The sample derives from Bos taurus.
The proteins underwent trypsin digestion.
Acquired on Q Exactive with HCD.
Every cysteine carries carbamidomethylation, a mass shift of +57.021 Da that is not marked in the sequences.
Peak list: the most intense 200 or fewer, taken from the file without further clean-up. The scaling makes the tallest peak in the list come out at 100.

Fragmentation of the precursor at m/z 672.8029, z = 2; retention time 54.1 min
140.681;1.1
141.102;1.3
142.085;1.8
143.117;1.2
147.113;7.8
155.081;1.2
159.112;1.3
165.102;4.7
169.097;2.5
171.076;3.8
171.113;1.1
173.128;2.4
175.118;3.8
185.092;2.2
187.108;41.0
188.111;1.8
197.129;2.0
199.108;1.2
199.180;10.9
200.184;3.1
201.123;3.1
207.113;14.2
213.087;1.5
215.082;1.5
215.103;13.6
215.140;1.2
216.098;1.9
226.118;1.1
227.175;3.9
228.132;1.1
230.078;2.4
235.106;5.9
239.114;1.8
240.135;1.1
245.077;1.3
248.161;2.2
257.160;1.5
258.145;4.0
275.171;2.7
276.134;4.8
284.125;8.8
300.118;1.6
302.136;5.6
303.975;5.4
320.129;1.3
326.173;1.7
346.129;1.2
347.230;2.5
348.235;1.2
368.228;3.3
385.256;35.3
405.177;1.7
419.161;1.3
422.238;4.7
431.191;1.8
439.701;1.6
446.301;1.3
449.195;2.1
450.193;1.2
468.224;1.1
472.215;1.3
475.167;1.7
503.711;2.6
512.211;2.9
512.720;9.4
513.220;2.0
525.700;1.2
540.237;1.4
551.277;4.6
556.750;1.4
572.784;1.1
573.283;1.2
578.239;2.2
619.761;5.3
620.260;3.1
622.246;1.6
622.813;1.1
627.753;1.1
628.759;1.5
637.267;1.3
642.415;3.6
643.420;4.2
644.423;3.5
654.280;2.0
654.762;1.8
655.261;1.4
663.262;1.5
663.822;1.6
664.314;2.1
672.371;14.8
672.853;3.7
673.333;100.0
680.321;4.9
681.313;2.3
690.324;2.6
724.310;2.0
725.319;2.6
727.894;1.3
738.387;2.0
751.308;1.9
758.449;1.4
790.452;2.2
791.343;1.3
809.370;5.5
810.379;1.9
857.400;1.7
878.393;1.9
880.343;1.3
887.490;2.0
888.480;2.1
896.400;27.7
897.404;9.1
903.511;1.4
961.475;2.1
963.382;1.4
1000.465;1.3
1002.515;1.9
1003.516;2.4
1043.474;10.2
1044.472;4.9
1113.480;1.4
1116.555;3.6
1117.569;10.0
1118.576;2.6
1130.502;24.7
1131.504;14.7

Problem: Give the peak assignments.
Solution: y1 +K (147.113) | y2 +Q (275.171) | y3 +F (422.238) | y4 +E (551.277) | y5 +E (680.321) | y6 +E (809.370) | y7 +S (896.400) | y8 +F (1043.474) | y9 +S (1130.502) | b2 +DV (215.103) | b3 +S (302.136) | b4 +F (449.195) | y2-H2O (257.160) | y2-NH3 (258.145) | y6-H2O (791.343) | y7-H2O (878.393) | y7-H2O^2 (439.701) | y9-NH3 (1113.480) | y9-H2O^2 (556.750) | b3-H2O (284.125) | b4-H2O (431.191) | a2 (187.108) | internal SF-CO (207.113) | internal SF (235.106) | internal FQ (276.134) | internal EFQ (405.177) | internal SEEE (475.167) | a2+i (188.111) | y6+i (810.379) | y7+i (897.404) | y8+i (1044.472) | y9+i (1131.504)

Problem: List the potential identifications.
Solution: DVSFSEEEFQK
Assignment confidence: 0.99

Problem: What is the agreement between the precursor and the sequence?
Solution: Taking 672.8013 as the calculated m/z, the error equals +2.3 ppm.

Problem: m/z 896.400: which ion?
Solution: The identity of the m/z 896.400 peak is y7: the last 7 residues (SEEEFQK), charge 1+.